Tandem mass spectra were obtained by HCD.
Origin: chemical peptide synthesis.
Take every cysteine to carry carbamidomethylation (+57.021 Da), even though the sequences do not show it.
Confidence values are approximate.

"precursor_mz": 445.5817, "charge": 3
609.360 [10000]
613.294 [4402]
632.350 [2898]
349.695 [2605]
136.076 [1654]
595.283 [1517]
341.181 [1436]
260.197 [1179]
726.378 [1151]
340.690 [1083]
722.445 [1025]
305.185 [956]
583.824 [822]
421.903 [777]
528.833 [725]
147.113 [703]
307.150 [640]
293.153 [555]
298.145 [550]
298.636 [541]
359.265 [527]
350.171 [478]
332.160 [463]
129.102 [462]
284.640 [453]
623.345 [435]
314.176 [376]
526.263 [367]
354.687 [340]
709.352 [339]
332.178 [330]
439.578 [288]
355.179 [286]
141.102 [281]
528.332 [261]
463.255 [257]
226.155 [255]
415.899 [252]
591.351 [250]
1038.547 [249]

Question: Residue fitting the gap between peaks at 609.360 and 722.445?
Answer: For a gap of 113.085, the match is leucine or isoleucine (L/I), with residue mass 113.084.

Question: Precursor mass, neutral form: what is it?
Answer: It is 1333.723 Da, since (m/z − 1.00728) × 3 gives that value.

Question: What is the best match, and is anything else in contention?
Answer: APKDNSLYSVLK
Est. probability: 0.99
Not ruled out: -

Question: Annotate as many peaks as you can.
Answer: 129.102: y1-H2O | 136.076: imm. Y | 141.102: a2 | 147.113: y1 | 226.155: internal-PK | 260.197: y2 | 298.145: b6-H2O++ | 298.636: b6-NH3++ | 305.185: y5++ | 307.150: b6++ | 332.160: internal-YSV-H2O | 341.181: internal-PKD | 350.171: internal-YSV | 354.687: b7-H2O++ | 355.179: b7-NH3++ | 359.265: y3 | 421.903: y11+++ | 439.578: prec-H2O+++ | 463.255: internal-LYSV | 526.263: b5 | 583.824: y10++ | 591.351: y5-H2O | 595.283: b6-H2O | 609.360: y5 | 613.294: b6 | 623.345: y11-H2O++ | 632.350: y11++ | 709.352: b7-NH3 | 722.445: y6 | 726.378: b7 | 1038.547: y9